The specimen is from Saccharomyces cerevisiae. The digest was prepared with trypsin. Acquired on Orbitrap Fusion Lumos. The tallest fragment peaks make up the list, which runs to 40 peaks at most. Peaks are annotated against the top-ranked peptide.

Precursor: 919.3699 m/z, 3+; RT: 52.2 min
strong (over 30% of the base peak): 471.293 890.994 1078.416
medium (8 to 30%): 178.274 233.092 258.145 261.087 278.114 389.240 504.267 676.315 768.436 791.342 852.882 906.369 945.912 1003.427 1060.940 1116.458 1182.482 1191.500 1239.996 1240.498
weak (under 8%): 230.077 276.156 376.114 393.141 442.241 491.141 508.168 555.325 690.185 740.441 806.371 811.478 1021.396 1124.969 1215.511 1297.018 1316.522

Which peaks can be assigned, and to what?
ion	m/z
y2 +EK	276.156
y3 +L	389.240
y4 +D	504.267
y6 +GD	676.315
y7 +D	791.342
y8 +D	906.369
y9 +D	1021.396
y10 +G	1078.416
y11 +L	1191.500
y15²⁺	852.882
y17²⁺ +AD	945.912
y18²⁺ +D	1003.427
y19²⁺ +D	1060.940
y20²⁺ +Q	1124.969
y21²⁺ +D	1182.482
y22²⁺ +D	1239.996
y23²⁺ +N	1297.018
b2 +YN	278.114
b3 +D	393.141
b4 +D	508.168
y2-H2O	258.145
y20-NH3²⁺	1116.458
b2-NH3	261.087
b3-NH3	376.114
b4-NH3	491.141
internal ND	230.077
y22²⁺+i	1240.498

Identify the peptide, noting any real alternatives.
YNDDQDDADERDLLGDDDGDDLEK
Assignment confidence: 0.99

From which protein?
DNA replication licensing factor MCM3 (MCM3, P24279), residues 56 to 79.

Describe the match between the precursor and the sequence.
The theoretical value, m/z 919.3690, yields a relative error of +0.9 ppm.

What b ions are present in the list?
b2, b3 and b4.